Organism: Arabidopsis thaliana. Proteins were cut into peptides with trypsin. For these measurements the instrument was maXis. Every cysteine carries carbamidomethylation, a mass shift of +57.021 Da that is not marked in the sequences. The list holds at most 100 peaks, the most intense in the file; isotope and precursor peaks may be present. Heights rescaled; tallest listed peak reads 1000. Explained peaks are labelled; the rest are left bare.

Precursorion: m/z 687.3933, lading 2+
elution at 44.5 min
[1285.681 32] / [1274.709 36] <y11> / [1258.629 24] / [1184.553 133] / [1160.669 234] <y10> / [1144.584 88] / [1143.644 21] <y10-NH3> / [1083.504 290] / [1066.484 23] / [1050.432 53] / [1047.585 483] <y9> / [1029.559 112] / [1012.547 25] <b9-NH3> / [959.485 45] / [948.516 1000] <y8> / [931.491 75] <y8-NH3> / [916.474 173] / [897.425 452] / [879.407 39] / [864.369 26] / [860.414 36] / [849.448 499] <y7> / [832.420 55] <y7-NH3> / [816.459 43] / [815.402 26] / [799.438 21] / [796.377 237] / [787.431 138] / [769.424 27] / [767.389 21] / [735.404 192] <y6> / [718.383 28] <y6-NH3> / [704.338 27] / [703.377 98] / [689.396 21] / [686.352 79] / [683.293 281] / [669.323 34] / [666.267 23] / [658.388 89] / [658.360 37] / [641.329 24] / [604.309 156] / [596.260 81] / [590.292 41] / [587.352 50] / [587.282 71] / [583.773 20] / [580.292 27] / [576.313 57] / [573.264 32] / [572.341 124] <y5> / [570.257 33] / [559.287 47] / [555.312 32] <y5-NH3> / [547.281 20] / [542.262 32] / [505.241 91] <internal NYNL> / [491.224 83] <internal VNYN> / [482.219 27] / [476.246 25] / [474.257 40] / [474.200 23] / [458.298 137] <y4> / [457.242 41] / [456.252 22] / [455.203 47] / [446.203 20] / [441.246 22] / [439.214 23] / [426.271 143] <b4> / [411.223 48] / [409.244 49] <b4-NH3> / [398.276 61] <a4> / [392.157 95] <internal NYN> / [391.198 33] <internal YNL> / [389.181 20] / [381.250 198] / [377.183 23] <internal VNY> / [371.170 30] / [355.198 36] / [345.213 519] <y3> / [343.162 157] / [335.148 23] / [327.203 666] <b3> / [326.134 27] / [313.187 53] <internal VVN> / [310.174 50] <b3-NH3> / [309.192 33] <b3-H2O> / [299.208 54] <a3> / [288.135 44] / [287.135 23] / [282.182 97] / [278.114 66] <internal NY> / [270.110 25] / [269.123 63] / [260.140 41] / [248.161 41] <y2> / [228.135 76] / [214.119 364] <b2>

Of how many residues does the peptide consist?
12 residues in total.

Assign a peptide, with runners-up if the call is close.
VNLVVNYNLPTK (almost certain)
Probably co-isolated: LNDLEEALQQAK (2+), giving b2 228.14, b3 343.16, y5 587.35, y6 658.39, y7 787.43, y8 916.47, y9 1029.56, y10 1144.58, y11 1258.63